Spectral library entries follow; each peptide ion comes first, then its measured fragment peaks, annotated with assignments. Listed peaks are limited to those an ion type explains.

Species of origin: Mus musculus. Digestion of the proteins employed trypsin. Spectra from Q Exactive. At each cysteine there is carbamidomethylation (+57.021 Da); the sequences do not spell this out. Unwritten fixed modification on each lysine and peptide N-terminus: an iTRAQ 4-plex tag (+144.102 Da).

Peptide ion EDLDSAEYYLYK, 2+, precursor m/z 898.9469
136.076[409] immonium Y
145.109[540] intact tag
246.157[284] a1
274.152[363] b1
291.214[999] y1
389.178[661] b2
454.278[577] y2
502.261[183] b3
567.361[213] y3
617.293[395] b4
704.324[150] b5
757.349[105] b6-H2O
904.404[264] b7
How sure: confident